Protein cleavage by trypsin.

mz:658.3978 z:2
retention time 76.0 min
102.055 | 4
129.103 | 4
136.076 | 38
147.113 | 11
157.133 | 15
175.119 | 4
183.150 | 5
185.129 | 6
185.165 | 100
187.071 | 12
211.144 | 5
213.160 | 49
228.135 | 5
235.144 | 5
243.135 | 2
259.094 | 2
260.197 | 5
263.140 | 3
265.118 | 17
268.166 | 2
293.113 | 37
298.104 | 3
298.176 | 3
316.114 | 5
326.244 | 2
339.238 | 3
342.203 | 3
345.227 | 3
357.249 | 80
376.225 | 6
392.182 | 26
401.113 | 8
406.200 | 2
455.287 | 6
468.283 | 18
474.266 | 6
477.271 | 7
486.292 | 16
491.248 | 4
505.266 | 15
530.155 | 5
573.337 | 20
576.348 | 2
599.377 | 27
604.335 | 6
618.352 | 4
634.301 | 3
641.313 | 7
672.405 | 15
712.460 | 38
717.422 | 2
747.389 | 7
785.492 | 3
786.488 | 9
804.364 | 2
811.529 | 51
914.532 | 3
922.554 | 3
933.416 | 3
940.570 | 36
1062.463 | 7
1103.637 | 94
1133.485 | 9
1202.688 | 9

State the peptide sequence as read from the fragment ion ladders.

Converting the precursor at m/z 658.3978 (2+) to neutral mass gives 1314.781 Da.

Starting from water plus a proton (19.018), the y series reads from the C-terminus:
y1 147.113: +128.095 = K
y2 260.197: +113.084 = L/I
y3 357.249: +97.052 = P
y4 486.292: +129.043 = E
y5 599.377: +113.085 = L/I
y6 712.460: +113.083 = L/I
y7 811.529: +99.069 = V
y8 940.570: +129.041 = E
y9 1103.637: +163.067 = Y
Spacing between the final y ion and MH+: 212.15 = a gap consistent with L/I + V

Starting from a proton (1.007), the b series reads from the N-terminus:
b2 213.160: +212.153 = a gap consistent with L/I + V
b3 376.225: +163.065 = Y
b4 505.266: +129.041 = E
b5 604.335: +99.069 = V
b6 717.422: +113.087 = L/I

That gives [212.153 Da]YEVLLEPLK; these steps do not settle the rest. Leu and Ile weigh the same, so both are written L.

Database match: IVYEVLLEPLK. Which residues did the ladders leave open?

212.153 Da is IV, whose residues add up to 212.152.
Peptide mass: 1314.780 Da (calculated).

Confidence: firm
Fragment matches:
y1 147.113
y2 260.197
y3 357.249
y4 486.292
y5 599.377
y6 712.460
y7 811.529
y8 940.570
y9 1103.637
b2 213.160
b3 376.225
b4 505.266
b5 604.335
b6 717.422
y1-H2O 129.103
y3-H2O 339.238
y4-H2O 468.283
y8-H2O 922.554
a2 185.165
a4 477.271
int PL-CO 183.150
int PL 211.144
int VY-CO 235.144
int LE 243.135
int VY 263.140
int YE-CO 265.118
int YE 293.113
int VLL 326.244
int EVL 342.203
int VYE 392.182
int EVLL 455.287
int VYEV 491.248
immonium E 102.055
immonium Y 136.076